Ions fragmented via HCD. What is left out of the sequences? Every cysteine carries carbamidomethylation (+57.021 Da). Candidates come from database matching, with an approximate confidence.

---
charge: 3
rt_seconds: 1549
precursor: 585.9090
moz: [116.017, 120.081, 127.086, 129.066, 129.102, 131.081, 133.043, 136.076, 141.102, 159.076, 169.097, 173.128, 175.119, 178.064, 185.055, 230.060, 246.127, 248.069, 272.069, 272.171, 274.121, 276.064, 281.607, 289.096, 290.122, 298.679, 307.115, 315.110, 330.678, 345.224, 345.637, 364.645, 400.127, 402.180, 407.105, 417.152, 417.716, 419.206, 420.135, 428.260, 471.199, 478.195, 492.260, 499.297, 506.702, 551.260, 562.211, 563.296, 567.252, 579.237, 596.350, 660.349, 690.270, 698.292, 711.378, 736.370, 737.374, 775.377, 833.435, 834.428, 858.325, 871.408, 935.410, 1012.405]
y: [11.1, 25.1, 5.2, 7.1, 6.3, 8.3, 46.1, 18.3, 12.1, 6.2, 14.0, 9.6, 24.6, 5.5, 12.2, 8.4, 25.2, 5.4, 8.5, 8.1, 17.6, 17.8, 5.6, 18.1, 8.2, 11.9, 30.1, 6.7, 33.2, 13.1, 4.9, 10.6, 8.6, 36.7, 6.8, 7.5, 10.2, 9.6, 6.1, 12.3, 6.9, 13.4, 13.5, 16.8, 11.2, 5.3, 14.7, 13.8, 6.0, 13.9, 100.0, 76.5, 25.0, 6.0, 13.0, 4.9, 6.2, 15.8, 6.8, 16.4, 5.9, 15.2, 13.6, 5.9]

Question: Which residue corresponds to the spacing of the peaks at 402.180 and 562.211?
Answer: The spacing comes out at 160.031. That corresponds to cysteine (C) with carbamidomethylation, residue mass 160.031.

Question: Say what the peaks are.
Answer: 175.119 y1 +R; 345.224 y3 +GL; 492.260 y4 +M(+15.99); 563.296 y5 +A; 660.349 y6 +P; 330.678 y6^2+; 775.377 y7 +D; 935.410 y8 +C; 274.121 b2 +CL; 402.180 b3 +Q; 562.211 b4 +C; 690.270 b5 +Q; 428.260 y4-64; 499.297 y5-64; 596.350 y6-64; 298.679 y6-64^2+; 711.378 y7-64; 871.408 y8-64; 133.043 a1; 246.127 a2; 407.105 internal MCD; 417.152 internal QCQ; 420.135 internal CQM

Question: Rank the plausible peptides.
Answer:
1. CLQCQMCDPAM(+15.99)GLR (almost certain)

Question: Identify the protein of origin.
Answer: Tumor necrosis factor receptor superfamily member 14 (TNFRSF14, Q92956), residues 93 to 106.